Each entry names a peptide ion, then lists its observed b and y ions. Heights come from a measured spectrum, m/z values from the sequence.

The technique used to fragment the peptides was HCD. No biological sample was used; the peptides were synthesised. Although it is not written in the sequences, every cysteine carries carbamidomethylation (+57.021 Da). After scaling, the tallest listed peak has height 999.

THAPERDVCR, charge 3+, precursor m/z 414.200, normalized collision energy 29
[175.1190, 50] y(1)
[239.1139, 230] b(2)
[310.1510, 50] b(3)
[353.1767, 60] y(5)^2
[434.2180, 50] y(3)
[466.2244, 390] y(7)^2
[501.7429, 999] y(8)^2
[549.2449, 20] y(4)
[570.2723, 90] y(9)^2

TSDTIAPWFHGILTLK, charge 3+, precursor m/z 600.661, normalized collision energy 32
[147.1128, 140] y(1)
[189.0870, 360] b(2)
[260.1969, 90] y(2)
[304.1139, 200] b(3)
[361.2445, 70] y(3)
[391.2502, 70] y(7)^2
[405.1616, 130] b(4)
[464.7844, 40] y(8)^2
[474.3286, 70] y(4)
[518.2457, 20] b(5)
[557.8240, 110] y(9)^2
[587.4127, 30] y(5)
[606.3504, 999] y(10)^2
[641.8690, 500] y(11)^2
[644.4341, 210] y(6)
[698.4110, 50] y(12)^2
[748.9348, 50] y(13)^2
[781.4930, 250] y(7)
[806.4483, 60] y(14)^2
[849.9643, 20] y(15)^2
[928.5615, 220] y(8)
[1114.6407, 100] y(9)
[1211.6935, 340] y(10)
[1282.7307, 80] y(11)

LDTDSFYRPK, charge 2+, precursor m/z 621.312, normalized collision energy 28
[147.1128, 200] y(1)
[229.1183, 999] b(2)
[244.1656, 480] y(2)
[330.1660, 150] b(3)
[399.2189, 50] y(6)^2
[400.2667, 280] y(3)
[445.1929, 160] b(4)
[456.7323, 50] y(7)^2
[507.2562, 340] y(8)^2
[563.3300, 470] y(4)
[564.7697, 150] y(9)^2
[710.3984, 300] y(5)
[797.4304, 440] y(6)
[912.4574, 180] y(7)
[998.4578, 80] b(8)
[1013.5051, 180] y(8)
[1128.5320, 60] y(9)

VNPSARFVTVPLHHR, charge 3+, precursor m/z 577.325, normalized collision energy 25
[175.1190, 40] y(1)
[214.1186, 220] b(2)
[225.1220, 10] y(3)^2
[312.1779, 20] y(2)
[330.1904, 230] y(5)^2
[379.7246, 20] y(6)^2
[449.2368, 30] y(3)
[486.7667, 40] b(9)^2
[536.3009, 10] b(10)^2
[562.3209, 30] y(4)
[659.3736, 260] y(5)
[666.8860, 20] y(11)^2
[710.4020, 40] y(12)^2
[758.4420, 10] y(6)
[758.9284, 999] y(13)^2
[815.9499, 60] y(14)^2
[859.4897, 30] y(7)
[972.5261, 30] b(9)
[1071.5946, 40] b(10)

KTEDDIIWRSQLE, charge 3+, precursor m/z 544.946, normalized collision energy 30
[148.0604, 789] y(1)
[230.1499, 30] b(2)
[261.1445, 240] y(2)
[295.1268, 10] b(5)^2
[359.1925, 20] b(3)
[408.2109, 10] b(7)^2
[409.7114, 20] y(6)^2
[466.2534, 50] y(7)^2
[474.2195, 70] b(4)
[476.2351, 20] y(4)
[579.3011, 130] b(9)^2
[589.2464, 470] b(5)
[622.8171, 90] b(10)^2
[632.3362, 200] y(5)
[686.8464, 999] b(11)^2
[702.3304, 989] b(6)
[743.3884, 390] b(12)^2
[815.4146, 160] b(7)
[818.4155, 869] y(6)
[931.4996, 160] y(7)

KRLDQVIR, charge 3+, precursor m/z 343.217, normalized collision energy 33
[175.1190, 999] y(1)
[257.1608, 60] b(4)^2
[285.2033, 30] b(2)
[288.2030, 829] y(2)
[387.2714, 380] y(3)
[398.2874, 40] b(3)
[450.2747, 110] y(7)^2
[513.3143, 210] b(4)
[515.3300, 140] y(4)
[630.3569, 40] y(5)
[641.3729, 70] b(5)
[743.4410, 20] y(6)

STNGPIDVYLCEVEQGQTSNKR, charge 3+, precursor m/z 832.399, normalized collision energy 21
[189.0870, 285] b(2)
[360.1514, 428] b(4)
[718.3334, 143] y(12)^2
[733.3951, 285] y(6)
[856.4070, 571] y(14)^2
[905.9412, 285] y(15)^2
[963.4547, 571] y(16)^2
[1068.5232, 999] y(18)^2
[1097.0338, 999] y(19)^2
[1154.0553, 571] y(20)^2

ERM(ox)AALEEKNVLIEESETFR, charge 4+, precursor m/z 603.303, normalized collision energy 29
[175.1190, 80] y(1)
[322.1874, 180] y(2)
[423.2350, 480] y(3)
[504.2235, 80] b(4)
[552.2776, 230] y(4)
[575.2606, 110] b(5)
[594.7875, 330] b(10)^2
[639.3097, 999] y(5)
[644.3217, 859] b(11)^2
[688.3447, 270] b(6)
[700.8638, 829] b(12)^2
[757.4058, 420] b(13)^2
[768.3522, 649] y(6)
[817.3873, 80] b(7)
[821.9271, 80] b(14)^2
[897.3948, 619] y(7)
[946.4299, 90] b(8)
[1010.4789, 250] y(8)
[1074.5248, 70] b(9)

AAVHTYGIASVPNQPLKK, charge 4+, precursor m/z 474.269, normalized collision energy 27
[143.0815, 50] b(2)
[147.1128, 50] y(1)
[275.2078, 20] y(2)
[275.5045, 20] y(7)^3
[350.6743, 20] b(7)^2
[361.2170, 20] y(10)^3
[379.2088, 20] b(4)
[407.2163, 20] b(8)^2
[412.7531, 999] y(7)^2
[442.7349, 20] b(9)^2
[462.2873, 110] y(8)^2
[480.2565, 30] b(5)
[485.3446, 110] y(4)
[505.8033, 140] y(9)^2
[541.3218, 390] y(10)^2
[551.6422, 20] y(15)^3
[584.6649, 50] y(16)^3
[597.8639, 10] y(11)^2
[608.3440, 50] y(17)^3
[613.4032, 10] y(5)
[626.3746, 30] y(12)^2
[643.3198, 30] b(6)
[700.3413, 450] b(7)
[727.4461, 60] y(6)
[758.4301, 30] y(14)^2
[813.4254, 170] b(8)
[824.4988, 539] y(7)
[884.4625, 30] b(9)
[923.5673, 10] y(8)
[971.4945, 20] b(10)
[1010.5993, 10] y(9)

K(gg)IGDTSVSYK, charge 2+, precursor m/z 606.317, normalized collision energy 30
[147.1128, 90] y(1)
[310.1761, 90] y(2)
[356.2292, 170] b(2)
[397.2082, 190] y(3)
[413.2507, 20] b(3)
[496.2766, 30] y(4)
[528.2776, 30] b(4)
[583.3086, 50] y(5)
[629.3253, 10] b(5)
[684.3563, 110] y(6)
[716.3574, 20] b(6)
[799.3832, 50] y(7)
[815.4258, 30] b(7)
[856.4047, 999] y(8)
[902.4578, 20] b(8)
[969.4888, 150] y(9)
[1065.5211, 10] b(9)

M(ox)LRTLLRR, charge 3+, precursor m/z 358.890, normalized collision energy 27
[166.1137, 29] y(2)^2
[175.1190, 999] y(1)
[222.6557, 59] y(3)^2
[279.1977, 118] y(4)^2
[329.7216, 558] y(5)^2
[331.2201, 176] y(2)
[407.7721, 118] y(6)^2
[444.3041, 147] y(3)
[450.7760, 411] b(7)^2
[464.3141, 88] y(7)^2
[518.2755, 88] b(4)
[631.3596, 118] b(5)
[744.4437, 59] b(6)

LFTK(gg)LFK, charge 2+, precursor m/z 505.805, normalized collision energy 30
[147.1128, 100] y(1)
[261.1598, 190] b(2)
[294.1812, 110] y(2)
[362.2074, 10] b(3)
[375.7291, 40] y(5)^2
[407.2653, 110] y(3)
[449.2633, 70] y(6)^2
[604.3453, 90] b(4)
[649.4032, 130] y(4)
[717.4294, 20] b(5)
[750.4509, 999] y(5)
[864.4978, 20] b(6)
[897.5193, 430] y(6)

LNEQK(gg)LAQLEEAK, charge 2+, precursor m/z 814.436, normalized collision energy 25
[147.1128, 120] y(1)
[218.1499, 280] y(2)
[228.1343, 220] b(2)
[347.1925, 220] y(3)
[357.1768, 190] b(3)
[476.2351, 340] y(4)
[485.2354, 170] b(4)
[572.3220, 30] y(9)^2
[589.3192, 430] y(5)
[636.3513, 200] y(10)^2
[700.8726, 500] y(11)^2
[705.8648, 50] b(11)^2
[717.3777, 420] y(6)
[727.3734, 390] b(5)
[741.3834, 60] b(12)^2
[757.8941, 679] y(12)^2
[788.4149, 999] y(7)
[840.4574, 390] b(6)
[901.4989, 889] y(8)
[911.4945, 270] b(7)
[1039.5531, 190] b(8)
[1143.6368, 460] y(9)
[1152.6372, 170] b(9)
[1271.6954, 180] y(10)
[1281.6797, 140] b(10)
[1400.7380, 120] y(11)
[1410.7223, 110] b(11)
[1481.7594, 80] b(12)